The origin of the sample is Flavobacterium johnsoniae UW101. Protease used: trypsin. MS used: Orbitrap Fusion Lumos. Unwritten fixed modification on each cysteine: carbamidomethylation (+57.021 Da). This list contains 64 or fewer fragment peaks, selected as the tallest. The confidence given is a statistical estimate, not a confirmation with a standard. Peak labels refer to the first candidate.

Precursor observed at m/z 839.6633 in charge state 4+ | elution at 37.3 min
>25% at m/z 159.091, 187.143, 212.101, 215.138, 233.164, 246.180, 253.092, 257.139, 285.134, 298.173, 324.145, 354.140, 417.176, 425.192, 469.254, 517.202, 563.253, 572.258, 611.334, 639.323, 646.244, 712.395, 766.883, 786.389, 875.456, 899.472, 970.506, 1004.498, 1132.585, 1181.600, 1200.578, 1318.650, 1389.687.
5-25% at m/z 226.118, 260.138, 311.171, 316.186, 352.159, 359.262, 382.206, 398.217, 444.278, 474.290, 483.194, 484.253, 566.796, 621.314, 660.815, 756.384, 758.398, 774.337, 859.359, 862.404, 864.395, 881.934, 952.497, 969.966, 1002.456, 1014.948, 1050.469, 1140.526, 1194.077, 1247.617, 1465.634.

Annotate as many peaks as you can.
246.18: y2
359.26: y3
474.29: y4
712.40: y6
875.46: y7
1004.50: y8
1132.59: y9
566.80: y9²⁺
1247.62: y10
1318.65: y11
1389.69: y12
969.97: y16²⁺
215.14: b2
316.19: b3
639.32: b5
786.39: b6
899.47: b7
970.51: b8
1181.60: b10
766.88: b13²⁺
298.17: b3-H2O
484.25: b4-H2O
621.31: b5-H2O
952.50: b8-H2O
881.93: b15-H2O²⁺
187.14: a2
758.40: a6
212.10: internal PN
253.09: internal HD
257.14: internal HF-CO
285.13: internal HF
311.17: internal PNV
324.15: internal WH
352.16: internal VHD
354.14: internal THD
382.21: internal APNV
398.22: internal HFI
425.19: internal TWH
469.25: internal HFIA
517.20: internal YTHD
563.25: internal PNVHD
572.26: internal TWHF
159.09: immonium W

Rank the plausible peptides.
TLTWHFIAPNVHDFTWAADKEYTHDIVK (prob. 0.99)

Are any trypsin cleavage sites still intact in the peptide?
Count: 1. Location: after K20.

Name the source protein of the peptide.
Peptidase family M1, membrane alanine aminopeptidase (Fjoh_1191, A5FKP8), residues 273 to 300.

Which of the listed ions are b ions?
b2, b3, b5, b6, b7, b8, b10 and b13.

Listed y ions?
y2, y3, y4, y6, y7, y8, y9, y10, y11, y12 and y16.